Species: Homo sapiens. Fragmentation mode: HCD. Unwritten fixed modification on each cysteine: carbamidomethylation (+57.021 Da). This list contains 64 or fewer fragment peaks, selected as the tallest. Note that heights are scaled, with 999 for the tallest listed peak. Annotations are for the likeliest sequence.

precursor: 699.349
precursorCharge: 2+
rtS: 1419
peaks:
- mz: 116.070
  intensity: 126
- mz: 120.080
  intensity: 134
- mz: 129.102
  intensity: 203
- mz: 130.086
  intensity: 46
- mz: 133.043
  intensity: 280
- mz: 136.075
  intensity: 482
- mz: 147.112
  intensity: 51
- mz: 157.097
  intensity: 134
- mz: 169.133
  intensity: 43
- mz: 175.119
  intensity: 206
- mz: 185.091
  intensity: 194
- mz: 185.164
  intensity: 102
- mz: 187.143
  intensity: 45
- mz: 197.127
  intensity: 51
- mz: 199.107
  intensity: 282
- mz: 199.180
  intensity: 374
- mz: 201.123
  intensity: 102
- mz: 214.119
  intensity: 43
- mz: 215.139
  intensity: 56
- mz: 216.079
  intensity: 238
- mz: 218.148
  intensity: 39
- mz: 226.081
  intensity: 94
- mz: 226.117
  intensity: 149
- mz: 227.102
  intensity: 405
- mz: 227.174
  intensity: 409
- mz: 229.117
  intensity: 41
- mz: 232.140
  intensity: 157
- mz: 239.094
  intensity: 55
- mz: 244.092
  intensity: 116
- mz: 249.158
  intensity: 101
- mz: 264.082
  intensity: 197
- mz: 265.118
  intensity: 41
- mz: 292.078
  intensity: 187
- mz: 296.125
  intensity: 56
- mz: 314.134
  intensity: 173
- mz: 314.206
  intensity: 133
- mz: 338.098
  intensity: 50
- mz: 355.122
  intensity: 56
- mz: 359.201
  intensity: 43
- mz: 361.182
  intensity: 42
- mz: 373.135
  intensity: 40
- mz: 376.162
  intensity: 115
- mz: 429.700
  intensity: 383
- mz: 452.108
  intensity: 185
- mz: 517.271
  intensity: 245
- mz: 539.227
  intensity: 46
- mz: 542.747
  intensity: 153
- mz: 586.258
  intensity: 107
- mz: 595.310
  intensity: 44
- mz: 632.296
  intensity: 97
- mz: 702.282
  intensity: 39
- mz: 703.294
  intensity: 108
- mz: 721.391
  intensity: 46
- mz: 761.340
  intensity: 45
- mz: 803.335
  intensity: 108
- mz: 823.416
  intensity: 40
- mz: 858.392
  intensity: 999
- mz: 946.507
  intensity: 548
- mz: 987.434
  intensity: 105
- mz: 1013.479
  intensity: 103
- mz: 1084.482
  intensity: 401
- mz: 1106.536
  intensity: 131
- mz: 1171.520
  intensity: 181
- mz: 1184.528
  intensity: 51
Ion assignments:
175.12 y(1)
232.14 y(2)
361.18 y(3)
517.27 y(5)
632.30 y(6)
761.34 y(7)
858.39 y(8)
429.70 y(8)++
987.43 y(9)
1084.48 y(10)
542.75 y(10)++
1171.52 y(11)
586.26 y(11)++
227.17 b(2)
314.21 b(3)
199.18 a(2)
129.10 int(GV-CO)
157.10 int(GV)
185.09 int(SP)
199.11 int(PE-CO)
201.12 int(LS)
227.10 int(PE)
229.12 int(VE)
296.13 int(SPE-H2O)
314.13 int(SPE)
Putative peptide: LLSPEPEDGVEGR
Estimated confidence: 99%
Modifications: none
Calculated mass: 1396.6834 Da
Intensity explained: 56%
Bond coverage: 10 of 12
Species: Homo sapiens
Neutral mass: 1396.683 Da